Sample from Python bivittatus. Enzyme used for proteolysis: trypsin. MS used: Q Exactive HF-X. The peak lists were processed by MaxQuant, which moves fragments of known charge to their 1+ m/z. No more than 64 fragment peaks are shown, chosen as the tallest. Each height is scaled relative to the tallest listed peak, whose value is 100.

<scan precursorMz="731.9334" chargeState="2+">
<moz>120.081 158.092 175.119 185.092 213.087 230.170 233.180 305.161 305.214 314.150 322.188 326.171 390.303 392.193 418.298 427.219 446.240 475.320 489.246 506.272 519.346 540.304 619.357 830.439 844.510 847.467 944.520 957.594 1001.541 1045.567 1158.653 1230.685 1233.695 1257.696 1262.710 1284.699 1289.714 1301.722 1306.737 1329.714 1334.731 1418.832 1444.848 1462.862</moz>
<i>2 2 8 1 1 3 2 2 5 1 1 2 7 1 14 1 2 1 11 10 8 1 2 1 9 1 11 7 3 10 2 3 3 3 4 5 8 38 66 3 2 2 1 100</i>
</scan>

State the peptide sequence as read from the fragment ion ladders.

The precursor is at m/z 731.9334, its charge is 2+, and its neutral mass is 1461.852 Da.

y series (read from the C-terminus; start 19.018, water plus a proton):
y1 175.119: +156.101 = R
y2 322.188: +147.069 = F
y4 506.272: +184.084 = maybe P + S; order not shown
y5 619.357: +113.085 = L/I
y7 847.467: +228.110 = maybe D + L/I, or E + V, or M + P; order not shown
y8 944.520: +97.053 = P
y9 1045.567: +101.047 = T
MH+ exceeds the last y ion by 417.29, corresponding to L/I with the terminal +304.21

b series, reading in from the N-terminus, initial value a proton (1.007):
b1 418.298: +417.291 = L/I with the terminal +304.21
b2 519.346: +101.048 = T
b(n) 844.510: +325.164 = a gap of unknown composition
b(n) 957.594: +113.084 = L/I

So far the sequence reads [TMTpro]-LTP<228.110>L<184.084>FR, with masses in place of the unread parts. L = Leu or Ile.

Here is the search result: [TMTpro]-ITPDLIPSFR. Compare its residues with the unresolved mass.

Gap 228.110 -> DL (228.111)
Gap 184.084 -> PS (184.085)
Total: 1461.852 Da calculated, 1461.852 Da from the precursor.

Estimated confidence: 0.99
Peak annotations: 120.08 is F immonium; 158.09 is y1-NH3; 175.12 is y1; 305.16 is y2-NH3; 305.21 is cleaved tag; 322.19 is y2; 326.17 is int PDL; 390.30 is a1; 392.19 is y3-NH3; 418.30 is b1; 427.22 is int TPDL; 489.25 is y4-NH3; 506.27 is y4; 519.35 is b2; 619.36 is y5; 830.44 is y7-NH3; 844.51 is b5; 847.47 is y7; 944.52 is y8; 957.59 is b6; 1045.57 is y9; 1462.86 is p